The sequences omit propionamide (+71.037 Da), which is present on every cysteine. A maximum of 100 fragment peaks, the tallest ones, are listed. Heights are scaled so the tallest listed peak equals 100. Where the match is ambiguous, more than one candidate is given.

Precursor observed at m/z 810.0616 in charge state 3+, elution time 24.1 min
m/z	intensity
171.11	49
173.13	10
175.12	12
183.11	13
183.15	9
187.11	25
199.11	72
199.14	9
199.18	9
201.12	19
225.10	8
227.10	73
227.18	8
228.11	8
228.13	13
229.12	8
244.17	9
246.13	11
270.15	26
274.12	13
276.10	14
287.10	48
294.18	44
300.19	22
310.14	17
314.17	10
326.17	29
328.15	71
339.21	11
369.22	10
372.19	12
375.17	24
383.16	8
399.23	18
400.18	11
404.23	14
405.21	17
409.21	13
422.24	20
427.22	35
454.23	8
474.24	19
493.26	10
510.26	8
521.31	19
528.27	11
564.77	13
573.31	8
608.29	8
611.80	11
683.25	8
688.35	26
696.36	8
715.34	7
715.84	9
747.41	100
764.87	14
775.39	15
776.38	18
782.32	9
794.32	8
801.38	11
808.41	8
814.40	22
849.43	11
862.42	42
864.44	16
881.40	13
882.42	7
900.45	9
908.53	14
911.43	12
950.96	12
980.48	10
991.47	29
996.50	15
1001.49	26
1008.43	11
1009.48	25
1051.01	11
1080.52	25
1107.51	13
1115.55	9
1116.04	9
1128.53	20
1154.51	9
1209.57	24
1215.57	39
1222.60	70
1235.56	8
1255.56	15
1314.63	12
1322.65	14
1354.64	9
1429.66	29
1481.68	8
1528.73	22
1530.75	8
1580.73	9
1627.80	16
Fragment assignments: 294.18 (y2), 422.24 (y3), 521.31 (y4), 747.41 (y6), 862.42 (y7), 991.47 (y8), 1128.53 (y9), 564.77 (y9(2+)), 1215.57 (y10), 608.29 (y10(2+)), 1314.63 (y11), 1429.66 (y12), 715.34 (y12(2+)), 1528.73 (y13), 764.87 (y13(2+)), 1627.80 (y14), 814.40 (y14(2+)), 950.96 (y16(2+)), 1001.49 (y17(2+)), 1051.01 (y18(2+)), 1115.55 (y19(2+)), 776.38 (y20(3+)), 199.11 (b2), 328.15 (b3), 427.22 (b4), 528.27 (b5), 801.38 (b7), 900.45 (b8), 404.23 (y3-H2O), 405.21 (y3-NH3), 310.14 (b3-H2O), 409.21 (b4-H2O), 510.26 (b5-H2O), 171.11 (a2), 399.23 (a4), 173.13 (int. VT-CO), 183.11 (int. VT-H2O), 187.11 (int. VS), 199.14 (int. VV), 201.12 (int. VT), 225.10 (int. SH), 227.10 (int. PE), 228.13 (int. VQ), 229.12 (int. EV), 246.13 (int. CV-CO), 274.12 (int. CV), 276.10 (int. TC), 314.17 (int. VVD), 326.17 (int. PEV), 375.17 (int. VTC), 454.23 (int. PEVQ), 474.24 (int. VTCV), 715.84 (y12(2+)+i)
What it could be: {"TPEVTCVVVDVSHEDPEVQFK": "high"}
Elemental formula: C106H166N26O37S
Error: +0.1 ppm
Intensity explained: 64%
Bond coverage: 17 of 20
From protein: Immunoglobulin heavy constant gamma 3 (IGHG3, P01860)
Position in protein: 186-206
Protein's organism: Homo sapiens
Measured neutral mass: 2427.163 Da

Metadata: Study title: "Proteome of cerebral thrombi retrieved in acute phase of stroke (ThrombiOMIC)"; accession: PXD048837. The sample was prepared from Homo sapiens. Sample details: material: cerebral thrombus; clinical group: acute ischemic stroke with large vessel occlusion; treatment: mechanical thrombectomy; extract: gel portion 130-40 kDa, in-gel tryptic digest. The sample was digested using trypsin. MS2 spectra: HCD, acquired on Q Exactive.